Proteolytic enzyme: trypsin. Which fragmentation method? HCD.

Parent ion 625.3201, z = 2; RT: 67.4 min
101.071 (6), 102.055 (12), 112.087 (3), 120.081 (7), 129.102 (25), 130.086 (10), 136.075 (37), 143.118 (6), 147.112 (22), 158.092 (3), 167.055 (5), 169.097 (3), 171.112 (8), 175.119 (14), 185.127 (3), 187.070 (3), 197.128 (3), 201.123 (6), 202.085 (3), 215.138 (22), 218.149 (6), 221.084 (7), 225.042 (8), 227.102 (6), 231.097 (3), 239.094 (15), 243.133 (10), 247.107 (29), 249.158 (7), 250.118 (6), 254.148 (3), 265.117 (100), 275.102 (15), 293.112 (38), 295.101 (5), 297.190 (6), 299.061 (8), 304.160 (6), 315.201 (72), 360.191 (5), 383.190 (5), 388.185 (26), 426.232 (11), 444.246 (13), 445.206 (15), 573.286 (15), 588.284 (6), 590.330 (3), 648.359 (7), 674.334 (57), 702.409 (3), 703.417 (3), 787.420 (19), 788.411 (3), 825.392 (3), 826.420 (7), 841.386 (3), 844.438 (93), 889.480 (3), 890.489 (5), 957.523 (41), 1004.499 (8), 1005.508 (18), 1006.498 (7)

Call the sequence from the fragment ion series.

The precursor ion at m/z 625.3201 carries charge 2+, so its neutral mass is 1248.626 Da.

y series, reading in from the C-terminus, initial value water plus a proton (19.018):
y1 147.112: +128.094 = K
y2 218.149: +71.037 = A
y3 315.201: +97.052 = P
y4 444.246: +129.045 = E
y5 573.286: +129.040 = E
y6 674.334: +101.048 = T
y7 787.420: +113.086 = L/I
y8 844.438: +57.018 = G
y9 957.523: +113.085 = L/I
Whole peptide (MH+) minus the last y ion: 292.11 = a gap (could be E + Y, in either order)

Combined: [gap 292.11]LGLTEEPAK. These steps give only the mass of each gap. Leu and Ile weigh the same, so both are written L.

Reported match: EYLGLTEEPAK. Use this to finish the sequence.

Gap 292.11 -> EY (292.106)
The peptide's calculated mass is 1248.624 Da.

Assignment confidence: confident
Peaks accounted for: a2 at 265.117, y8 at 844.438, y3 at 315.201, y6 at 674.334, y9 at 957.523, b2 at 293.112, immonium Y at 136.075, b3-H2O at 388.185, y1-H2O at 129.102, LT internal at 215.138, y1 at 147.112, y7 at 787.420, b4-H2O at 445.206, b2-H2O at 275.102, y5 at 573.286, y4 at 444.246, a1 at 102.055, y4-H2O at 426.232, y1-NH3 at 130.086, LG internal at 171.112, y8-H2O at 826.420, LG-CO internal at 143.118, EP internal at 227.102, y2-NH3 at 201.123, y2 at 218.149, y3-H2O at 297.190, LT-H2O internal at 197.128, TE internal at 231.097, PA internal at 169.097